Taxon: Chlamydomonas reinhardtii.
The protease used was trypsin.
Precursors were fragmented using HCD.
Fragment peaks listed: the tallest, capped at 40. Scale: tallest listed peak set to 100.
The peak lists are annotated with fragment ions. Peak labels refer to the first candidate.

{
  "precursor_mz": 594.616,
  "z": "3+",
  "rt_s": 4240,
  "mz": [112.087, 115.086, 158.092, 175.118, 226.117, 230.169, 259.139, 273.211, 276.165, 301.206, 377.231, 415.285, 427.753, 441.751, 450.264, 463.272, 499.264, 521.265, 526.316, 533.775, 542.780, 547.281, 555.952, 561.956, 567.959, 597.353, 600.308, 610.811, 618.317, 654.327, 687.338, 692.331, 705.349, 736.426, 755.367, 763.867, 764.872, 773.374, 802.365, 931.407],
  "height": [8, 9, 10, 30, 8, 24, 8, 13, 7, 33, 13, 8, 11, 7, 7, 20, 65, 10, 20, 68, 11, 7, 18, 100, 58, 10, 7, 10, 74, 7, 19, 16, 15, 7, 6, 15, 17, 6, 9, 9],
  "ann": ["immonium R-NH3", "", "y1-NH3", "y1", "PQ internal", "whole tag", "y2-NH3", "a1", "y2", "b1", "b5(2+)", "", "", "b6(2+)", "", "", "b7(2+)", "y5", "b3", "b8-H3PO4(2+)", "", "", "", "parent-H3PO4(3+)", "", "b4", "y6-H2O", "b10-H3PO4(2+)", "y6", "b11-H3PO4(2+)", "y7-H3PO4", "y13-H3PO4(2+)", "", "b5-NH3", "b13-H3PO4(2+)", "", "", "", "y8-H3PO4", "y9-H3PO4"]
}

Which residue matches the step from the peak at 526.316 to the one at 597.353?
The two peaks differ by 71.037; this matches alanine (A), residue mass 71.037.

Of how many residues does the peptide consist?
The peptide is 14 residues long.

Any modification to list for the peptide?
Yes, a TMT 6/10/11-plex tag on the N-terminus and phosphorylation on S8.

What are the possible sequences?
[TMT6plex]-APQAREDS[Phospho]PGSTTR - 99%

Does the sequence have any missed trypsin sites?
1; cleavage was missed after R5.